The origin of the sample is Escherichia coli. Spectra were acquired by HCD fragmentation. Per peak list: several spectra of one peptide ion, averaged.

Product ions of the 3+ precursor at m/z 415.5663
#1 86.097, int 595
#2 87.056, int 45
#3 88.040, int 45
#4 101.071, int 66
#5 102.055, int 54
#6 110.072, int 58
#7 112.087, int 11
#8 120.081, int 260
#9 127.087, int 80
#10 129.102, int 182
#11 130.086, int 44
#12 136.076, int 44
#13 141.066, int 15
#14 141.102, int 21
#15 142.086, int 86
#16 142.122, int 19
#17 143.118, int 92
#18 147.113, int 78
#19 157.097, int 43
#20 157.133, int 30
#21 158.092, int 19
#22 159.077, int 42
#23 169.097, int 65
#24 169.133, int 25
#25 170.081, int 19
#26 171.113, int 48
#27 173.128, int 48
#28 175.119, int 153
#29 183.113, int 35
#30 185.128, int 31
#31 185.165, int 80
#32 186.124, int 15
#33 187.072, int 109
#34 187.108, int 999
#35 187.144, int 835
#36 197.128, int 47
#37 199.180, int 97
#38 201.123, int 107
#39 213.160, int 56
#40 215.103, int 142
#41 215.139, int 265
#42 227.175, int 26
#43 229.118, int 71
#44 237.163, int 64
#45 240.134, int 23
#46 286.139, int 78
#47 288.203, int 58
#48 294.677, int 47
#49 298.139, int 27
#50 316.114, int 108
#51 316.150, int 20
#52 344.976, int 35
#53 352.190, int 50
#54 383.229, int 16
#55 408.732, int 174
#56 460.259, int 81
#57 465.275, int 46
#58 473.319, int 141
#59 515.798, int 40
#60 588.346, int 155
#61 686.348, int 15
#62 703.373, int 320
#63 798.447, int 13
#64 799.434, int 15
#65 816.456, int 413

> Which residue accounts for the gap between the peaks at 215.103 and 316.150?
The distance between the peaks is 101.047, which fits the residue mass of threonine (T), 101.048.

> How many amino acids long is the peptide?
It contains 11 residues.

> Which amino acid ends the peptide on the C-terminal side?
Arginine (R)

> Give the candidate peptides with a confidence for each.
DVTIIDDGKLR - 99%

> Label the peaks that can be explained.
[(86.097, "imm(L/I)"), (88.040, "a1"), (112.087, "imm(R-NH3)"), (158.092, "y1-NH3"), (173.128, "VT-CO internal"), (175.119, "y1"), (183.113, "VT-H2O internal"), (186.124, "GK internal"), (187.108, "a2"), (187.144, "TI-CO internal"), (197.128, "TI-H2O internal"), (199.180, "II-CO internal"), (201.123, "VT internal"), (215.103, "b2"), (215.139, "TI internal"), (227.175, "II internal"), (229.118, "ID internal"), (237.163, "y4(2+)"), (288.203, "y2"), (294.677, "y5(2+)"), (298.139, "b3-H2O"), (316.150, "b3"), (352.190, "y6(2+)"), (408.732, "y7(2+)"), (465.275, "y8(2+)"), (473.319, "y4"), (515.798, "y9(2+)"), (588.346, "y5"), (686.348, "y6-NH3"), (703.373, "y6"), (798.447, "y7-H2O"), (799.434, "y7-NH3"), (816.456, "y7")]

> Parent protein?
Proline/betaine transporter (proP, P0C0L7), residues 14 to 24.

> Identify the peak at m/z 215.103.
m/z 215.103 is due to b2, that is, the first 2 residues (DV), charge 1+.